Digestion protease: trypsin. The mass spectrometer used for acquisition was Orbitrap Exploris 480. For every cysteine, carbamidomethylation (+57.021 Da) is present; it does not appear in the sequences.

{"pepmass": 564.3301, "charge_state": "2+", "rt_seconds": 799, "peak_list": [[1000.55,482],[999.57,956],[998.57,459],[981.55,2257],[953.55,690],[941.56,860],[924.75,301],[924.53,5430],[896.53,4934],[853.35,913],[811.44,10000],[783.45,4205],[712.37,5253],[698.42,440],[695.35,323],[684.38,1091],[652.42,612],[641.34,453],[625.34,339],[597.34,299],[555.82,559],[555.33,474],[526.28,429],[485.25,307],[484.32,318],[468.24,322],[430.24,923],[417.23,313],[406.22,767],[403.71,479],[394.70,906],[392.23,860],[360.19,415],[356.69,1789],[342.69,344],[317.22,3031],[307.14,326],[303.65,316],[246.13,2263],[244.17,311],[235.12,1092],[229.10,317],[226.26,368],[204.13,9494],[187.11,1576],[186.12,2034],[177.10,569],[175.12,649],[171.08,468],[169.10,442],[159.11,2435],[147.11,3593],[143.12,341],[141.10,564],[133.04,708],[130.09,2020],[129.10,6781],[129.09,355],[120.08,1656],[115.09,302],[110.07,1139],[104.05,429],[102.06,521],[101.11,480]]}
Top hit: SVSRPNAVIGK - 99%
Molecular formula: C48H86N16O15
Calculated mass: 1126.6459 Da
Cleavages seen: 7 of 10
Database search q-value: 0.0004
Measured neutral mass: 1126.646 Da
Termini: one end was not made by the enzyme
Order not fixed by the main ion series: S1-V2, S3-R4, P5-N6
Identified fragments:
m/z 101.11: K immonium
m/z 129.10: y1-H2O+
m/z 130.09: y1-NH3+
m/z 147.11: y1+
m/z 159.11: a2+
m/z 169.10: b2-H2O+
m/z 186.12: y2-H2O+
m/z 187.11: b2+
m/z 204.13: y2+
m/z 244.17: y5++
m/z 317.22: y3+
m/z 356.69: b7++
m/z 406.22: b8++
m/z 430.24: b4+
m/z 555.82: prec-NH3++
m/z 641.34: b6+
m/z 684.38: a7+
m/z 695.35: b7-NH3+
m/z 698.42: y7+
m/z 712.37: b7+
m/z 783.45: a8+
m/z 811.44: b8+
m/z 896.53: a9+
m/z 924.53: b9+
m/z 941.56: y9+
m/z 953.55: a10+
m/z 981.55: b10+